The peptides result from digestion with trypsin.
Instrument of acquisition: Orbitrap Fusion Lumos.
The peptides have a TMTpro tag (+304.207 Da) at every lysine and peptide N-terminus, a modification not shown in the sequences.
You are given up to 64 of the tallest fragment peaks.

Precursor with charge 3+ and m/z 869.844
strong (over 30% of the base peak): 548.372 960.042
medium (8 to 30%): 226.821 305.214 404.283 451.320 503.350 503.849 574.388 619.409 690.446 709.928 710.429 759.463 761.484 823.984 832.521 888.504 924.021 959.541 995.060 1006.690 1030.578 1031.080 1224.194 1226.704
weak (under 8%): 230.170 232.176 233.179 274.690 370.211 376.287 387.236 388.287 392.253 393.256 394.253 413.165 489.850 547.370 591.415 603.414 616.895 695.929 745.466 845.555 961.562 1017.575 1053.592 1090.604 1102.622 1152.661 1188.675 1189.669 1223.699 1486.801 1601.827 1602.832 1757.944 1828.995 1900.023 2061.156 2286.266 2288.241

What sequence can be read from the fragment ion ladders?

From precursor m/z 869.844 and charge 3+, the neutral mass comes to 2606.510 Da.

y ladder from the C-terminus, baseline water + proton = 19.018:
y1 451.320: +432.302 = K(+304.21)
y2 548.372: +97.052 = P
y3 619.409: +71.037 = A
y4 690.446: +71.037 = A
y5 761.484: +71.038 = A
y6 832.521: +71.037 = A
y7 961.562: +129.041 = E
y8 1090.604: +129.042 = E
y9 1189.669: +99.065 = V
y 1601.827: +412.158 = a gap that this step does not resolve
From the last y ion up to MH+: 1005.69 = a gap that this step does not resolve

b series, read from the N-terminus, beginning at a proton (1.007):
b1 404.283: +403.276 = V with the terminal +304.21
b2 503.350: +99.067 = V
b3 574.388: +71.038 = A
b4 1006.690: +432.302 = K(+304.21)

What the steps support is VVAK<gap 412.158>VEEAAAAPK; they leave the rest open.

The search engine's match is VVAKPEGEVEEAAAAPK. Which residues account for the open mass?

Gap 412.158 -> PEGE (412.159)
Whole peptide: calculated 2606.510 Da, measured 2606.510.

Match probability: 99%
Assignments: 548.372 -> y2, 960.042 -> b13++ isotope, 959.541 -> b13++, 619.409 -> y3, 503.849 -> b4++, 888.504 -> b11++, 924.021 -> b12++, 995.060 -> b14++, 404.283 -> b1, 710.429 -> b8++ isotope, 709.928 -> b8++, 1031.080 -> b15++ isotope, 690.446 -> y4, 823.984 -> b10++, 761.484 -> y5, 503.350 -> b2, 451.320 -> y1, 759.463 -> b9++, 1006.690 -> b4, 305.214 -> whole tag, 1030.578 -> b15++, 574.388 -> b3, 832.521 -> y6, 616.895 -> b6++, 1602.832 -> y13 isotope, 1601.827 -> y13, 376.287 -> a1, 1189.669 -> y9, 1090.604 -> y8, 1102.622 -> y16++, 961.562 -> y7, 603.414 -> internal-VAK, 413.165 -> internal-PEGE, 274.690 -> y2++, 1017.575 -> y14++